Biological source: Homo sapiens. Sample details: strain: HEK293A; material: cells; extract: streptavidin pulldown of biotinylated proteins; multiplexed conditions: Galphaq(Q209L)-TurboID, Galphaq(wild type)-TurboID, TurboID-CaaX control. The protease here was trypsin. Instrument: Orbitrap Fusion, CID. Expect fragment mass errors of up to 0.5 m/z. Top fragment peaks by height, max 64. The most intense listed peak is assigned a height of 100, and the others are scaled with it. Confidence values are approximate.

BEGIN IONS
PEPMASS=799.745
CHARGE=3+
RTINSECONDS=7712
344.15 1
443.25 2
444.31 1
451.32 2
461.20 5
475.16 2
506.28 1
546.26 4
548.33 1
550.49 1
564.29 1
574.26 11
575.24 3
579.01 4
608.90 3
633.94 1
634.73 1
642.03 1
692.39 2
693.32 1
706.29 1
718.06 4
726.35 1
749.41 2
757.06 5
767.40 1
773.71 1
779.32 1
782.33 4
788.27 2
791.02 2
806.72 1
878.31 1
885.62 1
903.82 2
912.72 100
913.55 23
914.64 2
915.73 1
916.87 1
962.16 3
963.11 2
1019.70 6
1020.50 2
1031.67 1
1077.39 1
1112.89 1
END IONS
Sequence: MDIDVPDVEVQGPDWHLK[TMTpro] 99%
Mods: a TMTpro tag on K18 | Chemical formula: C101[13C]7H166N24[15N]2O33S | Calculated mass: 2396.2007 Da | Backbone bonds with an ion: 7 of 17 | Taxon: Homo sapiens
Annotated peaks:
451.32 → y1+
579.01 → y7++
757.06 → y10++
912.72 → y13++
608.90 → y13+++
962.16 → y14++
1019.70 → y15++
718.06 → y16+++
475.16 → b4+
574.26 → b5+
575.24 → b5+ iso1